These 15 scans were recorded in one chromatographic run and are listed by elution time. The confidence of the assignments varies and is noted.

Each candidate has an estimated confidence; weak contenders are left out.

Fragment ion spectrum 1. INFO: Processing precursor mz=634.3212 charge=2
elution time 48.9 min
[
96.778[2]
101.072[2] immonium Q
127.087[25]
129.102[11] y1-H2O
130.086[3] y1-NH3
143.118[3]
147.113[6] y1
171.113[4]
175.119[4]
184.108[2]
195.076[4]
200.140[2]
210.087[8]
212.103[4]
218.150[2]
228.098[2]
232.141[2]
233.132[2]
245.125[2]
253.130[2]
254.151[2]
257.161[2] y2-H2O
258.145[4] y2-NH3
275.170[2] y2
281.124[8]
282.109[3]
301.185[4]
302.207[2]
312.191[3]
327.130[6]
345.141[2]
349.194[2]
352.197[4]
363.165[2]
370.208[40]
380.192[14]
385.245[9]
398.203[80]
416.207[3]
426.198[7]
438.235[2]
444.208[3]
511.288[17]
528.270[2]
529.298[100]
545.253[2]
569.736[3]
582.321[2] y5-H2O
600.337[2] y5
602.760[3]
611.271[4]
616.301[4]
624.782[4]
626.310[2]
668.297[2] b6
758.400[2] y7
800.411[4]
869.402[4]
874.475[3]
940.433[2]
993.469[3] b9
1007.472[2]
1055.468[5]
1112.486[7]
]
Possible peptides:
1) VTDH(+57.02)SAPLDQK (0.20)
2) (+57.02)-VTDHSAPLDQK (0.10)
3) VTD(+57.02)HSAPLDQK (0.05)
The site of the modification is ambiguous.

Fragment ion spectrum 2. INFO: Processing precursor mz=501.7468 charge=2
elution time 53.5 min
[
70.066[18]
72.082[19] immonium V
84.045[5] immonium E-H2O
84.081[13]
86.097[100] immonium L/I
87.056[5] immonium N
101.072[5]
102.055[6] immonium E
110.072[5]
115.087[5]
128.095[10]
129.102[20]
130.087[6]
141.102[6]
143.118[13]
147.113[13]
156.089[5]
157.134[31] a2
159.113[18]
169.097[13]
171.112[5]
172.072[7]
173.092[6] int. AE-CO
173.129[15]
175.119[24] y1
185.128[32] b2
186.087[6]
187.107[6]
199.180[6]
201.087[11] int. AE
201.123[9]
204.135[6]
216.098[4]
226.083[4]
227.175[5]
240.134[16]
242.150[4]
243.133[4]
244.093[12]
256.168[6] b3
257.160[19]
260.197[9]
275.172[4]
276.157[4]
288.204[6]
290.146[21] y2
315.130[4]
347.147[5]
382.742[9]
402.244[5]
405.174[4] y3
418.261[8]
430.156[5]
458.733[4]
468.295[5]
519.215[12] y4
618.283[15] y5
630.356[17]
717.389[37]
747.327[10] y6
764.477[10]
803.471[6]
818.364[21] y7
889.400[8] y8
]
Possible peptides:
1) LAAEVNN(+0.98)DR (0.95)
Mods: deamidation on N7; Elemental formula: C40H67N13O17; Explained intensity: 45%; Bonds covered: 8 of 8

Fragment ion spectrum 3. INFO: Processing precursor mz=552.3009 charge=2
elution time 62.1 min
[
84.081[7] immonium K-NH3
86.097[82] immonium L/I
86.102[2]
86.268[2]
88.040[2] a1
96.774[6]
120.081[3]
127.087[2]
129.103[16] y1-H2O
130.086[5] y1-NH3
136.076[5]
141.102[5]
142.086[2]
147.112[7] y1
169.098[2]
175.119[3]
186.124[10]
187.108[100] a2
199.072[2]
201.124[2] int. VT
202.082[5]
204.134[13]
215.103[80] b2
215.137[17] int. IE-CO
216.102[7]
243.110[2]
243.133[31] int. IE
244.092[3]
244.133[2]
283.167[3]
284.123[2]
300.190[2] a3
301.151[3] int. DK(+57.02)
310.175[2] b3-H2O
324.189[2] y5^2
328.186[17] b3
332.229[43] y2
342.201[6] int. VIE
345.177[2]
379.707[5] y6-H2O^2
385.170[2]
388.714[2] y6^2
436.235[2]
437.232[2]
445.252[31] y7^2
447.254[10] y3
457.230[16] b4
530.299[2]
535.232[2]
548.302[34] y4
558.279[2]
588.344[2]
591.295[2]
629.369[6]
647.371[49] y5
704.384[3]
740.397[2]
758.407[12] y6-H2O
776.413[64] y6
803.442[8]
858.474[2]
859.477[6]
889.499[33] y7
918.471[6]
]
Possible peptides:
1) DVIEVTDK(+57.02)K (0.70)
2) DVIEVTDKK(+57.02) (0.05)
The site of the modification is ambiguous.

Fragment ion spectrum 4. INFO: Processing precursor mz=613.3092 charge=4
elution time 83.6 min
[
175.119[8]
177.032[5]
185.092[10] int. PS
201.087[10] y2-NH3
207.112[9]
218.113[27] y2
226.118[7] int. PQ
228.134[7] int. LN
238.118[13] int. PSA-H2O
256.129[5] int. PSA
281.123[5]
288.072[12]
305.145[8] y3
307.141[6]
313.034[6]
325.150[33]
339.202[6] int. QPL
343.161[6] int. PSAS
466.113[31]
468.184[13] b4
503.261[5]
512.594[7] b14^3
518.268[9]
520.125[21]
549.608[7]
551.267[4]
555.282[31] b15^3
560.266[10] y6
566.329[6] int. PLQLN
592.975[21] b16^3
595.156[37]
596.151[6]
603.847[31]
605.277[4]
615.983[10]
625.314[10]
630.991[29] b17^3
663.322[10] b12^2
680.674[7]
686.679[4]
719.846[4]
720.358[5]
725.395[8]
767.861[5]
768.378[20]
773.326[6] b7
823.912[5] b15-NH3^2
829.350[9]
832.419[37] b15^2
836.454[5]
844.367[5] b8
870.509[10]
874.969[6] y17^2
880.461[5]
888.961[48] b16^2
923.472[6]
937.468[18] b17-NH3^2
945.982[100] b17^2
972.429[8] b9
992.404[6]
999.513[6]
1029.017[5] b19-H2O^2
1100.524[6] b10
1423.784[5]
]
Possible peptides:
1) GSEH(+57.02)PHAAQKPQPLQLNPSASAQ (0.45)
2) GSE(+57.02)HPHAAQKPQPLQLNPSASAQ (0.15)
3) (+57.02)-GSEHPHAAQKPQPLQLNPSASAQ (0.10)
The site of the modification is ambiguous.

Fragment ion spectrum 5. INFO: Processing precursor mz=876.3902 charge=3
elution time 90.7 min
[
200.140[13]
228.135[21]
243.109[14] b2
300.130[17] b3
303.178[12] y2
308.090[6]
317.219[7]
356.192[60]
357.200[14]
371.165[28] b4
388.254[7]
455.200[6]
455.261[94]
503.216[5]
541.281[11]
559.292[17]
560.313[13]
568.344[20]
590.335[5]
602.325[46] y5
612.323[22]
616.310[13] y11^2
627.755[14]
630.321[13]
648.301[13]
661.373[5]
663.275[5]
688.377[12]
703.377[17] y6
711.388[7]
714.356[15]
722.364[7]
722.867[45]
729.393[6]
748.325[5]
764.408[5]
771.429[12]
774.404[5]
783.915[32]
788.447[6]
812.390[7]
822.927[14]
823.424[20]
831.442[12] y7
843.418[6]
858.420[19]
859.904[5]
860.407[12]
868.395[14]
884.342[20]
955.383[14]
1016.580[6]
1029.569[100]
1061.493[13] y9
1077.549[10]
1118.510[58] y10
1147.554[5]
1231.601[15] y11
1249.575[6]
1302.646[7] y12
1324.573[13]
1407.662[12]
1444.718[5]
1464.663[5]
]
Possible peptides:
1) (+57.02)-GQGAPGQGDGEGGEAALGDDQTPTTQR (0.35)

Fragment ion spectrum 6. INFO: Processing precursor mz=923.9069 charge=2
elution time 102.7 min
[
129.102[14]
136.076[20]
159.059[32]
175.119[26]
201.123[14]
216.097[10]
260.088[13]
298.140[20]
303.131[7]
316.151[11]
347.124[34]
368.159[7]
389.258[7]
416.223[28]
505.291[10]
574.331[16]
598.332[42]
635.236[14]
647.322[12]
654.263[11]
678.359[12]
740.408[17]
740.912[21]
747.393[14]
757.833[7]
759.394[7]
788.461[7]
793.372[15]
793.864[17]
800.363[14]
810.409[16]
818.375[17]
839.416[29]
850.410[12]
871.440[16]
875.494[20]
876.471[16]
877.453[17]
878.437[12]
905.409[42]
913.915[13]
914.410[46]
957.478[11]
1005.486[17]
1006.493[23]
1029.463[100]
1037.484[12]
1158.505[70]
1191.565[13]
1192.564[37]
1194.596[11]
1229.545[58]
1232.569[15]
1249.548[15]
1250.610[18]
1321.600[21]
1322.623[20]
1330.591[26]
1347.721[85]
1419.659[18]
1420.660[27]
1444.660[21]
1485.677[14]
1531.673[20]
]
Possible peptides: no reliable match

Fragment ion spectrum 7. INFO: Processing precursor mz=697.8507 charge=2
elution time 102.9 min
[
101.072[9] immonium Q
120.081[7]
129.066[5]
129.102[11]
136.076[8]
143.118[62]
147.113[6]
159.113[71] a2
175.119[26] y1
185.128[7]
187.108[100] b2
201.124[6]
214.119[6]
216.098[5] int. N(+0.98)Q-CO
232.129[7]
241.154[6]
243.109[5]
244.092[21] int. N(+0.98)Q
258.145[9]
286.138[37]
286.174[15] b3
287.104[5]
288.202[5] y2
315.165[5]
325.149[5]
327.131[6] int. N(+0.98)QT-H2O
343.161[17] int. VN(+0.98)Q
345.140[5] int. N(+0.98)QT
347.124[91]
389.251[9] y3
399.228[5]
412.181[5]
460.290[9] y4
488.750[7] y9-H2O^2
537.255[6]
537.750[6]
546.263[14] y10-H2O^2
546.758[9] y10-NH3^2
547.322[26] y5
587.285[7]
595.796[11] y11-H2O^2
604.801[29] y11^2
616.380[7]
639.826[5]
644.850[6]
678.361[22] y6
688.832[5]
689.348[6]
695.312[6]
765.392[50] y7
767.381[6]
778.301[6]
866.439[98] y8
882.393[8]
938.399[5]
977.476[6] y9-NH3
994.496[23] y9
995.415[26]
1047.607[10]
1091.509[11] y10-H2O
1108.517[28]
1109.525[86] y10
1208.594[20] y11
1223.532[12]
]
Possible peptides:
1) SVVN(+0.98)QTSMSATIR (0.99)
Mods: deamidation on N4; Elemental formula: C56H99N17O22S; Explained intensity: 61%; Bonds covered: 11 of 12

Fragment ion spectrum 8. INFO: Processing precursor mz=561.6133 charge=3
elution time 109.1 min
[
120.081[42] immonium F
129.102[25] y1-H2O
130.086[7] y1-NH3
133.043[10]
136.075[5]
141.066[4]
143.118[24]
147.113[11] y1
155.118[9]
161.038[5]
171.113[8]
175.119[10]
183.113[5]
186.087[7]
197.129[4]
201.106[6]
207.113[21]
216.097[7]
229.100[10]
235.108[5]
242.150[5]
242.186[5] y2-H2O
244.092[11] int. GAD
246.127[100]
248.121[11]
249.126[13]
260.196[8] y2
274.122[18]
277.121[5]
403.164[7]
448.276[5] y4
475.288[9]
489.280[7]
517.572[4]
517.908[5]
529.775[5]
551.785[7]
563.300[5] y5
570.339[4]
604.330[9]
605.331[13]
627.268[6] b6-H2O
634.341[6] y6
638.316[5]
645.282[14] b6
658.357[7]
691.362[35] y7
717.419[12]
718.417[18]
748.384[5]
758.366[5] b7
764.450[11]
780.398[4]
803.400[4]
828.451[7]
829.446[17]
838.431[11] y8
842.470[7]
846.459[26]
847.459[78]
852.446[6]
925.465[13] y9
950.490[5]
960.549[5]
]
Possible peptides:
1) (+57.02)-GKAEDSISFGADSTLK (0.45)
2) GK(+57.02)AEDSISFGADSTLK (0.10)
3) GKAE(+57.02)DSISFGADSTLK (0.10)
4) GKAED(+57.02)SISFGADSTLK (0.05)
The site of the modification is ambiguous.

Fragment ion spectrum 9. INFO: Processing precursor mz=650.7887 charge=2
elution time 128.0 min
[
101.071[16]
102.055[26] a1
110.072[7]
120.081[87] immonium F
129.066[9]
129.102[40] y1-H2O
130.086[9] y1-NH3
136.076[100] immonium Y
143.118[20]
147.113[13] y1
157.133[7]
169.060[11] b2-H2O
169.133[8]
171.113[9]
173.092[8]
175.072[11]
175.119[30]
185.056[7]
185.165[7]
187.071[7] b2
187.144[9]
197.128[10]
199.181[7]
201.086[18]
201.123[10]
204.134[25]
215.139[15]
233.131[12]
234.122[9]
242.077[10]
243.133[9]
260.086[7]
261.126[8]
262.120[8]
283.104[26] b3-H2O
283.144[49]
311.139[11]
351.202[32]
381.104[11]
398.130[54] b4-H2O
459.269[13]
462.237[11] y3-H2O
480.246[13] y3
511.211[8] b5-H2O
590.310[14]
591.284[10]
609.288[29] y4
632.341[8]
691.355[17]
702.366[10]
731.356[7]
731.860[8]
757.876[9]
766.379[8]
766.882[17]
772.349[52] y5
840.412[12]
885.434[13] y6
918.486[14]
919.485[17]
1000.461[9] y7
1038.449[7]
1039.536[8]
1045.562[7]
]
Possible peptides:
1) EGNDLYEE(+57.02)FK (0.30)

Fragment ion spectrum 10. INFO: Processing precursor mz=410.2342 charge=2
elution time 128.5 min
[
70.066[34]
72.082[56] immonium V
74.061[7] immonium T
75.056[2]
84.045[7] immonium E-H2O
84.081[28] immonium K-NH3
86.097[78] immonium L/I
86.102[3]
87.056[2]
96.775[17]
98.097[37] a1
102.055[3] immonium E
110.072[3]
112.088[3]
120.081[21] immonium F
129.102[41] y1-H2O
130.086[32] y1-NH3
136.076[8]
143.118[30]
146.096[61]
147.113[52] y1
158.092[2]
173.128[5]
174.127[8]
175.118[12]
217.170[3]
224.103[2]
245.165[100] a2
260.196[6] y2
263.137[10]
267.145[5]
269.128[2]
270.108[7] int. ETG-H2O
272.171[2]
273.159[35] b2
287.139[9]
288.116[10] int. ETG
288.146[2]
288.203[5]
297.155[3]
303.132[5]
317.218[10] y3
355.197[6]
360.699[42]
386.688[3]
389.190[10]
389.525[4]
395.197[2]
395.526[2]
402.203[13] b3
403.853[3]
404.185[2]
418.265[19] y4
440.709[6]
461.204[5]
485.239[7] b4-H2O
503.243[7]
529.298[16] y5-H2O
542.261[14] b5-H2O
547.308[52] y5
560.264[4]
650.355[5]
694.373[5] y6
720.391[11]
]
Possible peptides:
1) (+26.02)-VFETGIK (0.80)

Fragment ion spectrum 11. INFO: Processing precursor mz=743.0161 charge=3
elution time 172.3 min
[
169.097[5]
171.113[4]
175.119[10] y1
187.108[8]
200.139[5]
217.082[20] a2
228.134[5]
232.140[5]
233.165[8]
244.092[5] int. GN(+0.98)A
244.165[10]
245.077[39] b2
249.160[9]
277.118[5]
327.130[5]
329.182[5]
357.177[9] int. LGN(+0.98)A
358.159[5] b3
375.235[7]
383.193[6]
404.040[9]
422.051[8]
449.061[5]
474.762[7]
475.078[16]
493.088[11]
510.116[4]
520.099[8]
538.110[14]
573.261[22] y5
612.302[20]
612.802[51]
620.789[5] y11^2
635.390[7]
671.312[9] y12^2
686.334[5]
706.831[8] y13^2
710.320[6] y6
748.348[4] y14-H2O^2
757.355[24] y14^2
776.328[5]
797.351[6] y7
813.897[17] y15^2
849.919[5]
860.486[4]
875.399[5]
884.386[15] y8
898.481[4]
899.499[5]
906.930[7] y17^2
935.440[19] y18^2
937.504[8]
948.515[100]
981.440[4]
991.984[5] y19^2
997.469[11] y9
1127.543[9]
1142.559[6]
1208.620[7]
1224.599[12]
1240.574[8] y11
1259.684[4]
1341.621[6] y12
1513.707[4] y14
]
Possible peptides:
1) DELGN(+0.98)AITATGWLSSHPEGDR (0.95)
Mods: deamidation on N5; Elemental formula: C94H143N27O36; Explained intensity: 38%; Bonds covered: 14 of 20

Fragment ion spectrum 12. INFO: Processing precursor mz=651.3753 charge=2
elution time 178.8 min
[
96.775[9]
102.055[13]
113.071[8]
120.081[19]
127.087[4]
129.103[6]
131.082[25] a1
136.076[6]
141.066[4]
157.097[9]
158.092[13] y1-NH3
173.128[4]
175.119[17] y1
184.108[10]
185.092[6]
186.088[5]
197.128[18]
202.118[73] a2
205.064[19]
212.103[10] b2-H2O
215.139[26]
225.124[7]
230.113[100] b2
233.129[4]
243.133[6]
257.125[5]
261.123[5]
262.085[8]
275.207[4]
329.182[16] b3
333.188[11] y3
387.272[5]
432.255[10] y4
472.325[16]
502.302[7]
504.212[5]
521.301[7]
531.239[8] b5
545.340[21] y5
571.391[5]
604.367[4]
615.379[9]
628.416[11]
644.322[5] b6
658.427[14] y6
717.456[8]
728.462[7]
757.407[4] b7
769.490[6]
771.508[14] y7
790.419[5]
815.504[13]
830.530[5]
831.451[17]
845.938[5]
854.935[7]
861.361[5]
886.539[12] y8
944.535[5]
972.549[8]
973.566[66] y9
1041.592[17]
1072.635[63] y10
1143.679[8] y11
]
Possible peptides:
1) (+57.02)-TAVSDLILVASR (0.80)

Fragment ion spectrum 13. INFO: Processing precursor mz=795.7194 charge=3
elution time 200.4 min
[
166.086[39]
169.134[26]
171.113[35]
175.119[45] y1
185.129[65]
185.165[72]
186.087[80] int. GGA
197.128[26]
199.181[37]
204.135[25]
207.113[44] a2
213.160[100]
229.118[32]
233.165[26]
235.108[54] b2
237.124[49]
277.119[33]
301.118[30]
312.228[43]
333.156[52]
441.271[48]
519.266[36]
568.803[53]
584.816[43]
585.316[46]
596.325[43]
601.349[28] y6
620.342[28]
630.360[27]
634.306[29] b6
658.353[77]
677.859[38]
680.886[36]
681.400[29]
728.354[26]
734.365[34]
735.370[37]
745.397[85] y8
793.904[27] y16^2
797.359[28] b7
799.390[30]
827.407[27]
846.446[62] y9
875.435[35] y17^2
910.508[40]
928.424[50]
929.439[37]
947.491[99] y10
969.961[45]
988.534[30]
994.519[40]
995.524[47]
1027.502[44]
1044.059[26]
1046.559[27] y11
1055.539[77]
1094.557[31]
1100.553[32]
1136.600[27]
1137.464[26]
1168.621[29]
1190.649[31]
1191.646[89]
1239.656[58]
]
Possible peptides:
1) FSAWAAYPWGEAVTTSGGAIQGR as its M+2 isotope (0.90)
Mods: none; Elemental formula: C109H155N29O32; Explained intensity: 23%; Bonds covered: 9 of 22

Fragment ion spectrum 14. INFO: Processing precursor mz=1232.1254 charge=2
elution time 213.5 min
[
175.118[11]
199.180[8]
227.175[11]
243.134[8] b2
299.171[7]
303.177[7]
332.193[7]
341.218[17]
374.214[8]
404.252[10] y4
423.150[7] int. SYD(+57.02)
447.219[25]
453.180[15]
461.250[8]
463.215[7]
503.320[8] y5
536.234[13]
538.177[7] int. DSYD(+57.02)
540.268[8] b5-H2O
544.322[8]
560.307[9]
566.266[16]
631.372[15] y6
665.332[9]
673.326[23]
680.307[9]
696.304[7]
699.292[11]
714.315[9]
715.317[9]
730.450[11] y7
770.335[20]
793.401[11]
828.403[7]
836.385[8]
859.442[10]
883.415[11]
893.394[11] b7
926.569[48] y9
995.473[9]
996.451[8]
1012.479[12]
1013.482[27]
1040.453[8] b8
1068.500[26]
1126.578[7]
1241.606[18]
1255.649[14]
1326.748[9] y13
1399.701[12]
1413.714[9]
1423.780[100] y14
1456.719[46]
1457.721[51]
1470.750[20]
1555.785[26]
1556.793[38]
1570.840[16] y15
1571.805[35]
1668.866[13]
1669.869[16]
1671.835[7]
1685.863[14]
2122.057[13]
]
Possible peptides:
1) ELLDSYD(+57.02)FPGDDIPVVQVSGLK (0.15)
2) ELLD(+57.02)SYDFPGDDIPVVQVSGLK (0.10)
The site of the modification is ambiguous.

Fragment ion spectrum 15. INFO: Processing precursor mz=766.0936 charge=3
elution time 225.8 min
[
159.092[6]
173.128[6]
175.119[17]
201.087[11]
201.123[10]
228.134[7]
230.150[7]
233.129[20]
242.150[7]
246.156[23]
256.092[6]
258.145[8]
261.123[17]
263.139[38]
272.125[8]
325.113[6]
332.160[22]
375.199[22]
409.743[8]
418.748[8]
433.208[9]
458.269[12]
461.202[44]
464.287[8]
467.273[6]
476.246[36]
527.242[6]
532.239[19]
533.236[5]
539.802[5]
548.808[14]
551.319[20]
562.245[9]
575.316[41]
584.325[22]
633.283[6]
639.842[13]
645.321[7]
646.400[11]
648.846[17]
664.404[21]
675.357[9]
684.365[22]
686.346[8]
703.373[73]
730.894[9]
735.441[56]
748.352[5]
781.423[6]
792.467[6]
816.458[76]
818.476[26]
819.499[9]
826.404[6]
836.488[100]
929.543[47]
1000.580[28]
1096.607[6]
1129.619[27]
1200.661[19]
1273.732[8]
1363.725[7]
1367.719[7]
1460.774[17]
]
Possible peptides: unknown

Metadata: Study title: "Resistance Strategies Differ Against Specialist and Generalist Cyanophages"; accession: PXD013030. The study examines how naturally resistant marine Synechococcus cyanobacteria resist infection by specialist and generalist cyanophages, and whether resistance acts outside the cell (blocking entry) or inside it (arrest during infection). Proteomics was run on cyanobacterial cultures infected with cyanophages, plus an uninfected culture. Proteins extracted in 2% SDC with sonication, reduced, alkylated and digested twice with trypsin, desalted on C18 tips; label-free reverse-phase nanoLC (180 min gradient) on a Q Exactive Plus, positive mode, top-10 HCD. Sample details: organism: Synechococcus; treatment: cyanophage infection. The protein sample was treated with trypsin for digestion. Peptide fragmentation: HCD.